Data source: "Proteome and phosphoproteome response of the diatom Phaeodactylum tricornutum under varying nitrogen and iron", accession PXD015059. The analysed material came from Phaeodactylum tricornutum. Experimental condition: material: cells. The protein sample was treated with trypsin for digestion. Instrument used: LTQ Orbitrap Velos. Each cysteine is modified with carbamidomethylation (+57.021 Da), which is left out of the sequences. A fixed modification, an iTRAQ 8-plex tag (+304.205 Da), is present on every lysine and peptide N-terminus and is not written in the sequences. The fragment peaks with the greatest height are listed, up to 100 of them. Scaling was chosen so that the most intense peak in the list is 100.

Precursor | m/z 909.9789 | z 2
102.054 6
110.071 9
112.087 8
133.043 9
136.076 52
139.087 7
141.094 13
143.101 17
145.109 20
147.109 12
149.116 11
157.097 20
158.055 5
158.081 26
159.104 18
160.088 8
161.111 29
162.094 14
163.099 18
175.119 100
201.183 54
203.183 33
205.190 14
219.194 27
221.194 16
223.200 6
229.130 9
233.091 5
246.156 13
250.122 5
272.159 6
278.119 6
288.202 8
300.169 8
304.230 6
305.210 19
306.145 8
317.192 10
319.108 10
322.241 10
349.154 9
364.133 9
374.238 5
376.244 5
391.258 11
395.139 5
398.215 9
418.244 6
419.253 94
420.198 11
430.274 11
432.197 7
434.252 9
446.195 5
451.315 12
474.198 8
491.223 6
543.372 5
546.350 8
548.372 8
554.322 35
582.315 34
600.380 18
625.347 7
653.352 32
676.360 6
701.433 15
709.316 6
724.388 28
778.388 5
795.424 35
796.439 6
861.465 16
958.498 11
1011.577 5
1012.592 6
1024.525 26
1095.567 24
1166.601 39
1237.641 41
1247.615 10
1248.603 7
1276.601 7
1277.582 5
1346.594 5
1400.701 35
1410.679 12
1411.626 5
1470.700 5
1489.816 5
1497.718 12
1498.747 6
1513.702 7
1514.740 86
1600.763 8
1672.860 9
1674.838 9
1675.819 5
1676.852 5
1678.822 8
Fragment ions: 175.119 is y(1) +R; 246.156 is y(2) +A; 317.192 is y(3) +A; 430.274 is y(4) +L; 543.372 is y(5) +L; 600.380 is y(6) +G; 701.433 is y(7) +T; 861.465 is y(8) +C; 1024.525 is y(9) +Y; 1095.567 is y(10) +A; 1166.601 is y(11) +A; 1237.641 is y(12) +A; 1400.701 is y(13) +Y; 419.253 is b(1) +N; 582.315 is b(2) +Y; 653.352 is b(3) +A; 724.388 is b(4) +A; 795.424 is b(5) +A; 958.498 is b(6) +Y; 1276.601 is b(9) +CTG; 229.130 is y(2)-NH3; 300.169 is y(3)-NH3; 391.258 is a(1); 554.322 is a(2); 1248.603 is a(9); 272.159 is internal TGL; 306.145 is internal YAA; 319.108 is internal CTG; 395.139 is internal AYC; 112.087 is imm(R-NH3); 133.043 is imm(C(cam)); 136.076 is imm(Y); 305.210 is whole tag
ID: NYAAAYCTGLLAAR, near certain
Modifications: only the fixed ones | Elemental formula: C73[13C]7H127N22[15N]O23S | Calculated monoisotopic mass: 1817.9401 Da | Matched intensity: 50% | Precursor neutral mass: 1817.943 Da | Stretches of unproven order: none